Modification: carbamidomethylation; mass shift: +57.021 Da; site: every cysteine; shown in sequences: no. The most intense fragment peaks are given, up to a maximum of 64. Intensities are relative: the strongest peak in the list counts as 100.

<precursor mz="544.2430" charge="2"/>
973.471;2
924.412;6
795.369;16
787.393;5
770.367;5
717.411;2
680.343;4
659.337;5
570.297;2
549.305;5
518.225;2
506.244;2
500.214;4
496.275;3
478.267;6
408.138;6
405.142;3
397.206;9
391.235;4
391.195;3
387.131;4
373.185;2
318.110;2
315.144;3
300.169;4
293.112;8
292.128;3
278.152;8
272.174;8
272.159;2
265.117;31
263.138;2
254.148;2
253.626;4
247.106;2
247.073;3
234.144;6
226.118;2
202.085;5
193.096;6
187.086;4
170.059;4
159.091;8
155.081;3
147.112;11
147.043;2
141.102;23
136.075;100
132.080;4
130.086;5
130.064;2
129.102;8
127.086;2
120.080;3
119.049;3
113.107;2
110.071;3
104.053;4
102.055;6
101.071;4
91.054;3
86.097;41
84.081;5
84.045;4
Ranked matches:
- YEDMASLMK, 0.99
Molecular formula: C46H74N10O16S2; Precursor mass error: -1.0 ppm; Matched intensity: 64%; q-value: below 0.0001; From protein: 14-3-3 domain-containing protein (ywhaz, A0A671TNW1); Location: 20-28; Protein's organism: Sparus aurata; Measured neutral mass: 1086.471 Da
Peak annotations:
147.112  y1
278.152  y2
391.235  y3
478.267  y4
549.305  y5
680.343  y6
795.369  y7
924.412  y8
293.112  b2
408.138  b3
129.102  y1-18
130.086  y1-17
265.117  a2
247.073  internal DM
254.148  internal ASL-18
272.159  internal ASL
318.110  internal DMA
405.142  internal DMAS
84.045  immonium E-18
84.081  immonium K-17
86.097  immonium L/I
102.055  immonium E
104.053  immonium M
136.075  immonium Y

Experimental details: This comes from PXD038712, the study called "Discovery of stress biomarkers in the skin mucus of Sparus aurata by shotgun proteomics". Source species: Sparus aurata. The sample: material: skin mucus; treatment: hypoxia. Digestion of the proteins employed trypsin. Measured on Q Exactive.